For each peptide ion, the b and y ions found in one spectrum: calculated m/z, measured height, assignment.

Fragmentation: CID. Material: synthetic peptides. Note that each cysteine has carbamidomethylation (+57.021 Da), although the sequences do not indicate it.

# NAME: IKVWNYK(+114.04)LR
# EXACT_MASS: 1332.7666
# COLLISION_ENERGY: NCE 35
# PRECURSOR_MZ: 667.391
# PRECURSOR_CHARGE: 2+
242.186,18.01 = b2;
288.203,6.00 = y2;
341.255,18.99 = b3;
497.267,3.00 = y6^2+;
523.793,3.00 = b7^2+;
527.334,6.00 = b4;
530.341,15.00 = y3;
546.801,6.00 = y7^2+;
580.335,3.00 = b8^2+;
610.849,62.01 = y8^2+;
641.377,8.00 = b5;
693.404,27.00 = y4;
804.440,4.00 = b6;
807.447,42.99 = y5;
993.526,100.00 = y6;
1046.578,4.00 = b7;
1092.595,98.00 = y7;
1159.662,7.00 = b8

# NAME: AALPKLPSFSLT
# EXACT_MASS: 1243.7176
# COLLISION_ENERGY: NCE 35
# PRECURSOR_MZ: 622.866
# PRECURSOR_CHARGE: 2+
233.150,2.00 = y2;
256.166,12.00 = b3;
320.182,2.00 = y3;
463.279,3.00 = b9^2+;
467.250,1.00 = y4;
481.313,3.00 = b5;
495.287,62.99 = y9^2+;
506.795,16.00 = b10^2+;
551.829,35.01 = y10^2+;
554.282,100.00 = y5;
563.337,54.00 = b11^2+;
587.348,5.00 = y11^2+;
594.397,28.00 = b6;
651.335,18.99 = y6;
764.419,4.00 = y7;
778.482,2.00 = b8;
892.514,1.00 = y8;
925.551,9.00 = b9;
989.567,52.00 = y9;
1012.583,18.01 = b10;
1125.667,2.00 = b11

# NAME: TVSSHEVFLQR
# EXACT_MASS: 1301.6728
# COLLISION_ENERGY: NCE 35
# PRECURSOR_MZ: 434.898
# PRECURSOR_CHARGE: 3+
175.119,2.00 = y1;
201.123,13.00 = b2;
282.169,2.00 = y4^2+;
288.155,2.00 = b3;
303.178,2.00 = y2;
370.682,2.00 = b7^2+;
396.224,2.00 = y6^2+;
416.262,5.00 = y3;
464.754,4.00 = y7^2+;
508.270,3.00 = y8^2+;
551.786,100.00 = y9^2+;
563.330,5.00 = y4;
564.788,2.00 = b10^2+;
601.320,3.00 = y10^2+;
662.398,1.00 = y5

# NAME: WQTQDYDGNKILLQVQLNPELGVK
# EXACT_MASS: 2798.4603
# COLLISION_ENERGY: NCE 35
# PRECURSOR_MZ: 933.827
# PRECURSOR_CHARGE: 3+
303.203,4.00 = y3;
315.145,8.00 = b2;
416.193,10.00 = b3;
499.287,4.00 = y9^2+;
544.251,4.00 = b4;
545.329,6.00 = y5;
548.822,4.00 = y10^2+;
612.851,4.00 = y11^2+;
618.768,4.00 = b10^2+;
642.382,50.00 = y6;
659.278,9.00 = b5;
669.393,14.00 = y12^2+;
675.310,5.00 = b11^2+;
725.935,6.00 = y13^2+;
731.852,7.00 = b12^2+;
756.425,64.01 = y7;
782.477,8.00 = y14^2+;
788.394,17.00 = b13^2+;
822.342,10.00 = b6;
846.525,28.00 = y15^2+;
852.423,33.01 = b14^2+;
869.509,62.99 = y8;
901.957,50.98 = b15^2+;
903.546,29.00 = y16^2+;
937.369,2.00 = b7;
965.987,13.00 = b16^2+;
989.570,18.01 = y18^2+;
994.390,8.00 = b8;
997.568,81.98 = y9;
1022.529,32.01 = b17^2+;
1071.102,16.00 = y19^2+;
1079.550,28.00 = b18^2+;
1096.636,45.00 = y10;
1108.433,7.00 = b9;
1128.615,34.01 = y20^2+;
1192.598,18.99 = b20^2+;
1224.695,33.01 = y11;
1236.528,10.00 = b10;
1243.168,100.00 = y22^2+;
1249.140,10.00 = b21^2+;
1277.651,11.00 = b22^2+;
1307.198,2.00 = y23^2+;
1327.185,25.00 = b23^2+;
1337.779,18.99 = y12;
1349.612,10.00 = b11;
1450.863,8.00 = y13;
1462.696,8.00 = b12;
1563.947,1.00 = y14;
1575.780,10.00 = b13;
1703.839,3.00 = b14;
1802.907,3.00 = b15